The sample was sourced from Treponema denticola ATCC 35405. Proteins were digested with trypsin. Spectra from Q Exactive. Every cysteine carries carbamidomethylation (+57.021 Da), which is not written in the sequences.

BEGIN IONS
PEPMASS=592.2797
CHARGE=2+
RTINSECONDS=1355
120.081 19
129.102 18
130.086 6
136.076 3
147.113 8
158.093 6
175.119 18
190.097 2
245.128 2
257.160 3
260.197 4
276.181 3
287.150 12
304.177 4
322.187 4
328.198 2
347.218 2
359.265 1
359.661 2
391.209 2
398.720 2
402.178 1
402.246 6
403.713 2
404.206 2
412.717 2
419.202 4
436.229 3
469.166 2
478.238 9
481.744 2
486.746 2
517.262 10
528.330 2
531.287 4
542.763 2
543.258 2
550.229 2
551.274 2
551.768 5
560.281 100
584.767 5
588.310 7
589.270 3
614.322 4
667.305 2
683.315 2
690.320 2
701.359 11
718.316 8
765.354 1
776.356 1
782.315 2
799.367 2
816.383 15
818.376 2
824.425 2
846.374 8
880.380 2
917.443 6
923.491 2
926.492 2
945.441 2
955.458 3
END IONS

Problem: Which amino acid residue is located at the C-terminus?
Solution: The residue is arginine (R).

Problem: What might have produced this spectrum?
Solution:
1) FRDSM[+15.9949]EQVR (near certain, 99%)

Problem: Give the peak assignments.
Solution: 175.12 [y1], 402.25 [y3], 531.29 [y4], 765.35 [y6], 880.38 [y7], 304.18 [b2], 419.20 [b3], 782.32 [b6], 158.09 [y1-17], 257.16 [y2-17], 614.32 [y5-64], 701.36 [y6-64], 816.38 [y7-64], 287.15 [b2-17], 402.18 [b3-17], 589.27 [b5-64], 718.32 [b6-64], 846.37 [b7-64], 945.44 [b8-64], 276.18 [a2], 391.21 [a3], 560.28 [p-64^2], 120.08 [Imm-F]